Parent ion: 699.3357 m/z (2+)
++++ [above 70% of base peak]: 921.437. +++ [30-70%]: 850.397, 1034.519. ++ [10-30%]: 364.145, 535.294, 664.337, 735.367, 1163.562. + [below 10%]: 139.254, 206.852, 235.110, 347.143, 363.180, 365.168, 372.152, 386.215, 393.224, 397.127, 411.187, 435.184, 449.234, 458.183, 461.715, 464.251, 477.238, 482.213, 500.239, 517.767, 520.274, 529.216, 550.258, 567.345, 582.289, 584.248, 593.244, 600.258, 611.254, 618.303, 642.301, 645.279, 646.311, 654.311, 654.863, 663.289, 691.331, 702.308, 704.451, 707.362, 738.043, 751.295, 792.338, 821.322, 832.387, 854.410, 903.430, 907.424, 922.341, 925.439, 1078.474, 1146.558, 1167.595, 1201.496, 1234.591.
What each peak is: 235.110 b2, 364.145 b3, 393.224 y3, 449.234 a4, 464.251 y4, 477.238 b4, 517.767 y10^2, 535.294 y5, 582.289 y11^2, 645.279 b6-H2O, 663.289 b6, 664.337 y6, 735.367 y7, 832.387 y8-H2O, 850.397 y8, 903.430 y9-H2O, 921.437 y9, 1034.519 y10, 1146.558 y11-NH3, 1163.562 y11, 1234.591 y12
Rank 1: YAEIADAEAAAFR, 99%
Mods: none
Chemical formula: C62H92N16O21
Mass error: -3.9 ppm
Backbone bonds with an ion: 10 of 12
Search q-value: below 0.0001
From protein: Band 7 domain-containing protein (PDIGIT_LOCUS8329, A0A9W4UFZ6)
Residues: 325-337
Measured neutral mass: 1396.657 Da
Order not shown by the fragments: A11-R13

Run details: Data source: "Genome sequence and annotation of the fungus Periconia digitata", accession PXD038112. Species: Periconia digitata. Conditions of this sample: strain: Y3 (CNCM I-4278); material: mycelium. The digesting enzyme was trypsin. Note that the instrument was timsTOF Pro.